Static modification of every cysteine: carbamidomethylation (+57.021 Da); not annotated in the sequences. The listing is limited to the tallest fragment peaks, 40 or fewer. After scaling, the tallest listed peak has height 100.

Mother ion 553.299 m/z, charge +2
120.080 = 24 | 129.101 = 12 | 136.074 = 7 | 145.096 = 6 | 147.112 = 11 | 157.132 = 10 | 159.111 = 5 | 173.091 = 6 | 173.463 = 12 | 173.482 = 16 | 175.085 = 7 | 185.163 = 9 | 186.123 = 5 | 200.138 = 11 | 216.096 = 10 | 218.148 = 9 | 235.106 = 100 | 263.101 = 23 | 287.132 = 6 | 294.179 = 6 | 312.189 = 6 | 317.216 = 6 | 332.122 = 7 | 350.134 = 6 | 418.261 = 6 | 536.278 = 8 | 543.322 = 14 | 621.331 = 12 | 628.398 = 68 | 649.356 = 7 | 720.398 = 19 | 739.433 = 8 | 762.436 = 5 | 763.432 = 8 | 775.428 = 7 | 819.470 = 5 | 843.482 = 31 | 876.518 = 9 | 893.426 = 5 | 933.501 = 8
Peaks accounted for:
  147.112 y1
  218.148 y2
  317.216 y3
  418.261 y4
  628.398 y6
  843.482 y8
  263.101 b2
  350.134 b3
  129.101 y1-18
  200.138 y2-18
  739.433 y7-17
  332.122 b3-18
  235.106 a2
  216.096 int. SQ
  294.179 int. PLT-18
  312.189 int. PLT
  120.080 imm(F)
Best hit: DFSQPLTVAK - near certain
Formula: C50H80N12O16
Intensity explained: 64%
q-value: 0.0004
From protein: PDZ and LIM domain protein 3 (ROHU_021424, A0A498MUC4)
Species: Labeo rohita
Observed mass: 1104.583 Da
Residues the ladder does not order: D1-F2, P5-L6

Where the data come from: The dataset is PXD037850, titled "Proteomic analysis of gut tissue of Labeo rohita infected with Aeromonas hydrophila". Material from Labeo rohita was analysed. Recorded for this sample: material: intestine tissue; treatment: vehicle (PBS injection); time: 48 hours post infection. Digest: trypsin. Fragmentation: HCD; instrument: Orbitrap Fusion.